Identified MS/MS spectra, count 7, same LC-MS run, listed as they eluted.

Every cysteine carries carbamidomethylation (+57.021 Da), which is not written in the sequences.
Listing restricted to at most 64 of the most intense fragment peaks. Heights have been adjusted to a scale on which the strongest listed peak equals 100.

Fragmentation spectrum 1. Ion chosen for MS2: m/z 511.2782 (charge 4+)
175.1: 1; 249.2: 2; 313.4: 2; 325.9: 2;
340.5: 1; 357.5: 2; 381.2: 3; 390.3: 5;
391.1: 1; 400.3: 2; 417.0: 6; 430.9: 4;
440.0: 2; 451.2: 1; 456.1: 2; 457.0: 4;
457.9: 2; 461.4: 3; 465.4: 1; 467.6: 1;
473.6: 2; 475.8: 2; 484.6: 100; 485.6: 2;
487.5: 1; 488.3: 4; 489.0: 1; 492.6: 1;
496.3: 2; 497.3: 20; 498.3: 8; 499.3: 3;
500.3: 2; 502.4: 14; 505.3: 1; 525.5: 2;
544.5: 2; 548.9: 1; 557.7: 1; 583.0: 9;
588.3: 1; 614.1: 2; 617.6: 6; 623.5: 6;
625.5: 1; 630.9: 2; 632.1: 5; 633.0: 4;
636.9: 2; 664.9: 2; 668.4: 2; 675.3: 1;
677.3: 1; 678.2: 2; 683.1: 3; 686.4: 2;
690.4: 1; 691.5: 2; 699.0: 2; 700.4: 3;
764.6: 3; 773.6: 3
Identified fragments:
- y4, 497.3
- y4 M+1, 498.3
- y9²⁺, 525.5
- y10²⁺, 583.0
- y12²⁺, 683.1
- b14²⁺, 773.6
Assignment: AERPSHTVDISSHKPPKR
P(correct): 99%
Cleavages seen: 4 of 17
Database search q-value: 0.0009
Protein's organism: Homo sapiens
Precursor neutral mass: 2041.084 Da

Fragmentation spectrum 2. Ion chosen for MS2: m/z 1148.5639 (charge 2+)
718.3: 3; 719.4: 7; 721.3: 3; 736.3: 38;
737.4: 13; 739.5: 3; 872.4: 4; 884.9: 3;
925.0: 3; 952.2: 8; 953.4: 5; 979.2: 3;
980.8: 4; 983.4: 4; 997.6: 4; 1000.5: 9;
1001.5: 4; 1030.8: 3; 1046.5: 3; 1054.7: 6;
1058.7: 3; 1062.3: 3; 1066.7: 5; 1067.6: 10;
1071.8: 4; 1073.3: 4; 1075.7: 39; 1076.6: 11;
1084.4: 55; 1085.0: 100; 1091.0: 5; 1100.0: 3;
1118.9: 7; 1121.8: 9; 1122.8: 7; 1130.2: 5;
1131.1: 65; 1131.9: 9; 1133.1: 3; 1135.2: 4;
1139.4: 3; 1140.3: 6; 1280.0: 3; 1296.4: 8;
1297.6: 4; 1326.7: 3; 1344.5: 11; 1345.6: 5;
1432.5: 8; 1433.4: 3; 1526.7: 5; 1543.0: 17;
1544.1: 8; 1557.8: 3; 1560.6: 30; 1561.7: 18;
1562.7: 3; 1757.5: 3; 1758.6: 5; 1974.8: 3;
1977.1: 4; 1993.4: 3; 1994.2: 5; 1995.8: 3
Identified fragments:
- b6-H2O, 718.3
- b6-NH3, 719.4
- y6-H2O, 721.3
- b6, 736.3
- b6 M+1, 737.4
- b8, 952.2
- b8 M+1, 953.4
- y8-NH3, 983.4
- y8, 1000.5
- y8 M+1, 1001.5
- b18²⁺, 1075.7
- b11, 1296.4
- b11 M+1, 1297.6
- y11-H2O, 1326.7
- y11, 1344.5
- y11 M+1, 1345.6
- y13, 1560.6
- y13 M+1, 1561.7
- b15, 1757.5
- y17-H2O, 1974.8
Assignment: RFPGYDSESKEFNAEVHRK
P(correct): 99%
Cleavages seen: 5 of 18
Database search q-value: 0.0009
Protein's organism: Homo sapiens
Precursor neutral mass: 2295.113 Da

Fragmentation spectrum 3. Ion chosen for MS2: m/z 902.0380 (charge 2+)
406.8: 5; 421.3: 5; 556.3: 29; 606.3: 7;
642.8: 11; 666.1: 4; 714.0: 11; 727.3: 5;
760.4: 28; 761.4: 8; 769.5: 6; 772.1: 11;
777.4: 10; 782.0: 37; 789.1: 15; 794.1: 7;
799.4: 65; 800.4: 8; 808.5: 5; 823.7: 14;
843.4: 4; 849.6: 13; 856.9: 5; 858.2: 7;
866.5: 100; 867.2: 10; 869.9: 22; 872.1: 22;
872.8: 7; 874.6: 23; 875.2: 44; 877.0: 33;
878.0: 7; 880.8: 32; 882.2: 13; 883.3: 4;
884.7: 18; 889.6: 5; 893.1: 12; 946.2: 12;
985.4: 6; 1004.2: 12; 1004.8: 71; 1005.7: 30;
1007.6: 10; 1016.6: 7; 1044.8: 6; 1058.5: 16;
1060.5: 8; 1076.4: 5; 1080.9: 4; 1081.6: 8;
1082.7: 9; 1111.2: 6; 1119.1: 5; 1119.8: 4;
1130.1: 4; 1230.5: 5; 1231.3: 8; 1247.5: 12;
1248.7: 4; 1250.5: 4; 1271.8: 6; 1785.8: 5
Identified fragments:
- b5, 556.3
- b7, 799.4
- b7 M+1, 800.4
- y8, 877.0
- y8 M+1, 878.0
- prec-H2O²⁺, 893.1
- y9, 1004.8
- y9 M+1, 1005.7
- b9-NH3, 1007.6
Assignment: GLRNDKDKPLPPLLAR
P(correct): 90%
Cleavages seen: 3 of 15
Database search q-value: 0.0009
Protein's organism: Homo sapiens
Precursor neutral mass: 1802.061 Da

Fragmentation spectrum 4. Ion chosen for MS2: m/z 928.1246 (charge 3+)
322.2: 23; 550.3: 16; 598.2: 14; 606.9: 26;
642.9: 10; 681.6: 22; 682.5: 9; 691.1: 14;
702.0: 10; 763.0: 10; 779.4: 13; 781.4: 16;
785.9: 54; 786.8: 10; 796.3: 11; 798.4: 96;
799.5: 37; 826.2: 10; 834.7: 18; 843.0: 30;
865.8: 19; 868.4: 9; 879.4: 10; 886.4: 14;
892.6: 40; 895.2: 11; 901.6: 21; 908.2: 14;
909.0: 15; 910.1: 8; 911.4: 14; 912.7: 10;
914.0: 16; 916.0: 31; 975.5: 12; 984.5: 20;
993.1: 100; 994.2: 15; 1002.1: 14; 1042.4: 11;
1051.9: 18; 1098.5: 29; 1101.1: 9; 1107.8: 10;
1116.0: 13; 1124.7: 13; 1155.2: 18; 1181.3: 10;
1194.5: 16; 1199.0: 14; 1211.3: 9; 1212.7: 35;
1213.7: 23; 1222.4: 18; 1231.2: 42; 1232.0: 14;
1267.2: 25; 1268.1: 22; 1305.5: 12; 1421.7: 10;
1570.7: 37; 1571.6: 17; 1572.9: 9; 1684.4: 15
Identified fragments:
- y2, 322.2
- b10²⁺, 606.9
- b12²⁺, 691.1
- y11²⁺, 702.0
- y6-NH3, 779.4
- b7-NH3, 781.4
- y13²⁺, 785.9
- y6, 796.3
- b7, 798.4
- b7 M+1, 799.5
- y14²⁺, 843.0
- y15²⁺, 911.4
- y16²⁺, 993.1
- b18²⁺, 1051.9
- b9, 1098.5
- b19²⁺, 1116.0
- b10, 1212.7
- b10 M+1, 1213.7
- b21²⁺, 1231.2
- y13, 1570.7
- y13 M+1, 1571.6
Assignment: RKLTALDYHNPAGFNCKDETEFR
P(correct): 90%
Cleavages seen: 9 of 22
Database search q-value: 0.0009
Protein's organism: Homo sapiens
Precursor neutral mass: 2781.352 Da

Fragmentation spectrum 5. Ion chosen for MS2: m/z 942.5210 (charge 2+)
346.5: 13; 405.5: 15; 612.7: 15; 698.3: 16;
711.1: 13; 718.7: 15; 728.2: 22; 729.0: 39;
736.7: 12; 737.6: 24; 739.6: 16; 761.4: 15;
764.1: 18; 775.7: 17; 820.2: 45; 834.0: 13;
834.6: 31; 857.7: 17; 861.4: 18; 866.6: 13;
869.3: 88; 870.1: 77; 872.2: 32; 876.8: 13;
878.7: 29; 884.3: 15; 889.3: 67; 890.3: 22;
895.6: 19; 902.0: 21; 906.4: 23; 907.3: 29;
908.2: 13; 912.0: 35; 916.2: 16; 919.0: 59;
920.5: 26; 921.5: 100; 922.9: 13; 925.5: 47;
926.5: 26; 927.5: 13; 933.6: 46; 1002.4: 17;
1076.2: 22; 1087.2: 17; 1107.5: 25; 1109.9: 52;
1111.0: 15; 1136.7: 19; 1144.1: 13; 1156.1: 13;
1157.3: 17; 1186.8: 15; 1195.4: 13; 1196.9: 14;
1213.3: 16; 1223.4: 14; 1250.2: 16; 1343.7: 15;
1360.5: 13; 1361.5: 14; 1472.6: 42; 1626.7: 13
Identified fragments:
- b6-NH3, 711.1
- b6, 728.2
- b15²⁺, 834.0
- b16²⁺, 869.3
- prec-H2O²⁺, 933.6
- b13, 1472.6
- y15, 1626.7
Assignment: TRFPPEPNGILHIGHAK
P(correct): 90%
Cleavages seen: 5 of 16
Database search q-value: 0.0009
Protein's organism: Homo sapiens
Precursor neutral mass: 1883.027 Da

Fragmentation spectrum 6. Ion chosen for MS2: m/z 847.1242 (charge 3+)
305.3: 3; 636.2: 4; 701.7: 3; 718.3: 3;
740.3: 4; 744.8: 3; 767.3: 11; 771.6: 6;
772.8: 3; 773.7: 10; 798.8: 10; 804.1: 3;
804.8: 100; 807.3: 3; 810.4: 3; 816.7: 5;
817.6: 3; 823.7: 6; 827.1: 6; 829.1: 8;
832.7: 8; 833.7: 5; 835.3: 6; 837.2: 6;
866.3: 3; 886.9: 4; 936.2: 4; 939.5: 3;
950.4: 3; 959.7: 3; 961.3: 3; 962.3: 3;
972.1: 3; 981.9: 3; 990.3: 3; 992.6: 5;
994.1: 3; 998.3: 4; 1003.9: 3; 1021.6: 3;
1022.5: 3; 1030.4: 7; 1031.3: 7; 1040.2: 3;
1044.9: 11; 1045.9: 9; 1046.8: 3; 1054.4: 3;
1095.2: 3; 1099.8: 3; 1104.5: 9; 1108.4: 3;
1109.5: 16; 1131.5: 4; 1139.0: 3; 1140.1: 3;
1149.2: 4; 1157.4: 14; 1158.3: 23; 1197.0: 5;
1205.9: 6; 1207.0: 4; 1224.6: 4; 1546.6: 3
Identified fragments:
- b3-H2O, 305.3
- y6, 767.3
- b7-H2O, 771.6
- b13²⁺, 773.7
- b20³⁺ or y20-H2O³⁺, 798.8
- y20³⁺, 804.8
- y13²⁺, 810.4
- b15²⁺, 886.9
- y17²⁺, 1044.9
- b19²⁺, 1104.5
- y18²⁺, 1109.5
- y19²⁺, 1157.4
Assignment: KPPKPQLMANYYNKVSTVFWK
P(correct): 99%
Cleavages seen: 8 of 20
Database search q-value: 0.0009
Protein's organism: Homo sapiens
Precursor neutral mass: 2538.351 Da

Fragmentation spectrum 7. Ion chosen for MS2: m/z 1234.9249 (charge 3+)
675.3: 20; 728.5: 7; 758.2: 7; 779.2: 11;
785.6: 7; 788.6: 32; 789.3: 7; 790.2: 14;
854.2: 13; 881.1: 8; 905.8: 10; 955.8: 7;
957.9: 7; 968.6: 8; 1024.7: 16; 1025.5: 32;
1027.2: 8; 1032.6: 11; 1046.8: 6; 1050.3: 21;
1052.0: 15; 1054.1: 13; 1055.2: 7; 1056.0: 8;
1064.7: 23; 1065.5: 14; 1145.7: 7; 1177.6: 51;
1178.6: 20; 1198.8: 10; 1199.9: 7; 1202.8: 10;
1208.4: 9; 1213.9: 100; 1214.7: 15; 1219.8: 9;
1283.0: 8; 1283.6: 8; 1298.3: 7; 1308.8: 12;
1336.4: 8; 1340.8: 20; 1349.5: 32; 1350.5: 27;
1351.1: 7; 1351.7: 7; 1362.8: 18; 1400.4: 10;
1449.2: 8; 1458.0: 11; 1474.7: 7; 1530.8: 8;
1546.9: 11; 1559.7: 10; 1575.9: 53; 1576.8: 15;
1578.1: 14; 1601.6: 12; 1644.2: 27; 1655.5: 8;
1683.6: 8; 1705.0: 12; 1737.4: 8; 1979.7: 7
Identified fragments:
- y13²⁺, 675.3
- y7, 758.2
- b20³⁺, 785.6
- y15²⁺, 788.6
- b6, 790.2
- y16²⁺, 854.2
- b16²⁺, 955.8
- y9, 968.6
- y10, 1025.5
- y20²⁺, 1054.1
- b18²⁺, 1064.7
- b20²⁺, 1177.6
- b22²⁺ or y24-H2O²⁺, 1283.0
- y13, 1349.5
- y13 M+1, 1350.5
- b11, 1362.8
- y15, 1575.9
- y15 M+1, 1576.8
- b14, 1683.6
Assignment: M[Oxidation]TEQHFPHPIQSFSPESMPEPLNGPINILGEGR
P(correct): 90%
Cleavages seen: 11 of 32
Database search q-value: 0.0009
Protein's organism: Homo sapiens
Precursor neutral mass: 3701.753 Da

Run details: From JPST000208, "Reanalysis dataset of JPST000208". The sample originates from Homo sapiens. Conditions of this sample: material: cultured cells; health: colorectal cancer; mixed cell lines: SW480 (non-metastatic) and SW620 (metastatic). Proteins were proteolysed with trypsin. The instrument was LTQ Orbitrap Velos. Fragment m/z values are accurate only to about 0.5.